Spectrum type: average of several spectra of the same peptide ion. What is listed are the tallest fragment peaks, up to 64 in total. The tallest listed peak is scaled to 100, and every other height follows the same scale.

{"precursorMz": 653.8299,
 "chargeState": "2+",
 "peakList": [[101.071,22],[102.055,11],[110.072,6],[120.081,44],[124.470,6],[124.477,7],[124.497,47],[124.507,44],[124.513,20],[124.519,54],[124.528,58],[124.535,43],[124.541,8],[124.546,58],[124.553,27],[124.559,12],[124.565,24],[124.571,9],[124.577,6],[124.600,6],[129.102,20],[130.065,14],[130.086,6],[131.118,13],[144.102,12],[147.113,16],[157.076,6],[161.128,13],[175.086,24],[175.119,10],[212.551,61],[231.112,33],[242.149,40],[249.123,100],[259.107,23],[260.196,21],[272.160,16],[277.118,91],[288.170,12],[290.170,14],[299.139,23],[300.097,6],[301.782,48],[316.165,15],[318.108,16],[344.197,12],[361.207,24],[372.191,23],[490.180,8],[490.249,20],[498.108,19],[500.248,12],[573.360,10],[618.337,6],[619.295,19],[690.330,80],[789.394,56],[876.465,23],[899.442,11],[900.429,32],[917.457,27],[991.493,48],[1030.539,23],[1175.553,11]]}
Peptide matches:
1. EFIQVAEEAE(+14.02)K (prob. 0.95)
2. EFIQVAEEAEK(+14.02) (prob. 0.05)
Cleavages seen: 9 of 10
Species: Escherichia coli
Fragment assignments for the leading candidate: 147.113: y1, 290.170: y2, 361.207: y3, 490.249: y4, 619.295: y5, 690.330: y6, 789.394: y7, 917.457: y8, 1030.539: y9, 277.118: b2, 129.102: y1-H2O, 130.086: y1-NH3, 272.160: y2-H2O, 899.442: y8-H2O, 900.429: y8-NH3, 259.107: b2-H2O, 372.191: b3-H2O, 500.248: b4-H2O, 102.055: a1, 249.123: a2, 101.071: immonium Q, 120.081: immonium F

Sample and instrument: Source species: Escherichia coli. Fragmentation | HCD.